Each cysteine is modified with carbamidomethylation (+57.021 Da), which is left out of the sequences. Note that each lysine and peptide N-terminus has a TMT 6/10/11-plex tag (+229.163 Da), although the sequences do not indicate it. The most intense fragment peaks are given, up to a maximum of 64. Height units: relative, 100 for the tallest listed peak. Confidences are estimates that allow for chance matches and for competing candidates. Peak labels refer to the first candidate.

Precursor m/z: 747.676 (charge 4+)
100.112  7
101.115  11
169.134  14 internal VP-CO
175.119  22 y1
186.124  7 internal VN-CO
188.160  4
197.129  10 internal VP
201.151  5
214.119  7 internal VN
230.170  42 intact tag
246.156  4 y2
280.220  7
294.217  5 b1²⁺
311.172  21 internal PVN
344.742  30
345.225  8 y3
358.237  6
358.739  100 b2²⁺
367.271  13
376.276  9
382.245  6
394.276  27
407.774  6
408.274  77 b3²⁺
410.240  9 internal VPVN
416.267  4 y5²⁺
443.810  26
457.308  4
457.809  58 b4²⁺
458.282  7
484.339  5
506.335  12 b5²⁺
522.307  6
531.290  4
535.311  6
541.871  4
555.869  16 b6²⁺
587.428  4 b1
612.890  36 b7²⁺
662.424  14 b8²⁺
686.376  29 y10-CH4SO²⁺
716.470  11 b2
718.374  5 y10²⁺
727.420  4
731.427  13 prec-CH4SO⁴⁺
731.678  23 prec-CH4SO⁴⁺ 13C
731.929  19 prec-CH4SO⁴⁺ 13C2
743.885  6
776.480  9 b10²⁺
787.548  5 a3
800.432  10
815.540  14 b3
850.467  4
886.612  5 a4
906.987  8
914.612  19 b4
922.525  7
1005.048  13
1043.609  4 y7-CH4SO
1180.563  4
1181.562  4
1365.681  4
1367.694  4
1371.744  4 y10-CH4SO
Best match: KEVVPVNVLDAQEEM[Oxidation]KEVAR as its M+1 isotope
Match confidence: moderate
Other possibilities: KEVVPVNVLDAQ[Deamidated]EEM[Oxidation]KEVAR (very low)
Protein match: Bifunctional glutamate/proline--tRNA ligase (Eprs1, Q8CGC7); Residues: 513-532; Protein's organism: Mus musculus; Measured neutral mass: 2986.675 Da (M+1 peak)

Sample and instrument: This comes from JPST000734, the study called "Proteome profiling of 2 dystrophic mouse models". Species: Mus musculus. Sample details: strain: C57BL/6 background; material: tibialis anterior muscle; health: mixed: healthy and Duchenne muscular dystrophy models; time: 16 weeks of age; multiplexed genotypes: wild type, mdx, mdx52 (3 mice each); fraction: IEF fraction 59. The digesting enzyme was trypsin. The measurements used Q Exactive as the mass spectrometer and HCD for fragmentation.